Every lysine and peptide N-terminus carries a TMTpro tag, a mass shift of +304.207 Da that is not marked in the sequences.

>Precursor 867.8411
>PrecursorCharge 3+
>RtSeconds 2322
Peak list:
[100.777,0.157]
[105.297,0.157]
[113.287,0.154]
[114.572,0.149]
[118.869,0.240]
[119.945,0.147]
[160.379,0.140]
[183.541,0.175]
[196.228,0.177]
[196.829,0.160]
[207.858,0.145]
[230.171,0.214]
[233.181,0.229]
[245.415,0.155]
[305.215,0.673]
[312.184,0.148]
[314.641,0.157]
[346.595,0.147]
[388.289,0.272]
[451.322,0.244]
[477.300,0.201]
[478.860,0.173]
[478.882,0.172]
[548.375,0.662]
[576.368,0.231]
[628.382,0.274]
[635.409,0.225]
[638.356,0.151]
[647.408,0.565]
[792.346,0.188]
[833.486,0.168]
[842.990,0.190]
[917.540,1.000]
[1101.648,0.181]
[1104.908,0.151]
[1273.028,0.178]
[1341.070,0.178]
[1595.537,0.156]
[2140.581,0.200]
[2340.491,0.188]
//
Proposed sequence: TAVAWYQQKPGQSPK (99%)
Chemical formula: C101[13C]21H192N24[15N]6O31
Calculated mass: 2600.4896 Da
Error: +4.5 ppm
Share of listed intensity explained: 44%
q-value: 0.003
Neutral mass: 2600.501 Da
Assignments:
m/z 305.215: intact tag
m/z 451.322: y1
m/z 477.300: b2
m/z 548.375: y2
m/z 576.368: b3
m/z 635.409: y3
m/z 647.408: b4
m/z 833.486: b5
m/z 842.990: b9++
m/z 917.540: y6

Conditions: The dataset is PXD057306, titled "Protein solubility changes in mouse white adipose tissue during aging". Derived from Mus musculus. Conditions of this sample: run type: fraction series; material: white adipose tissue; fraction: basic pH reverse phase fraction 40. Proteins were digested with trypsin. Data were collected with HCD fragmentation on Q Exactive HF.